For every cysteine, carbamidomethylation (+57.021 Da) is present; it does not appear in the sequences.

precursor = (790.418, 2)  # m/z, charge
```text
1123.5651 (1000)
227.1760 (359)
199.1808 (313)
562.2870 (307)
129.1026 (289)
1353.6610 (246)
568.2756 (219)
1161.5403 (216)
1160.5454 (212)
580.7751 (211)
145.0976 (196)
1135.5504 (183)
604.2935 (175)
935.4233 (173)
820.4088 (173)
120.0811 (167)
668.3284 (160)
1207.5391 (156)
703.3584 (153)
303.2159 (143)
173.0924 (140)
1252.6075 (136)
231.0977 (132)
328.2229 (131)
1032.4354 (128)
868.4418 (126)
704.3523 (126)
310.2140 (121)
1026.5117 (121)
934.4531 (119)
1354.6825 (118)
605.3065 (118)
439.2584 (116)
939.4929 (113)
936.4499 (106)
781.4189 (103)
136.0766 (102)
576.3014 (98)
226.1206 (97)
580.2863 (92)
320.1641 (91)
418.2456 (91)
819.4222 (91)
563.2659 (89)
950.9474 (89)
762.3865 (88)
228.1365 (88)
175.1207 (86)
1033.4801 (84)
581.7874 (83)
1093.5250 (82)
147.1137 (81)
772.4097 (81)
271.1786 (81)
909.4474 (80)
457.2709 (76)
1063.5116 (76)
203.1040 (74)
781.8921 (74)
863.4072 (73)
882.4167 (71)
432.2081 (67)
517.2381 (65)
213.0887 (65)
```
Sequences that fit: {"ILTEPSASLTEQYK": "99%"}
PTMs: none; Chemical formula: C70H114N16O25; Calculated monoisotopic mass: 1578.8141 Da; Matched intensity: 43%
Fragment annotation: y1 147.1137; y5 668.3284; y6 781.4189; y7 868.4418; y8 939.4929; y9 1026.5117; y10 1123.5651; y10^2+ 562.2870; y11 1252.6075; y12 1353.6610; b2 227.1760; b3 328.2229; b4 457.2709; y1-H2O 129.1026; b3-H2O 310.2140; b4-H2O 439.2584; a2 199.1808; precursor-NH3^2+ 781.8921; immonium Y 136.0766

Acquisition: Digestion: trypsin. Spectra were recorded on LTQ Orbitrap Elite using HCD fragmentation.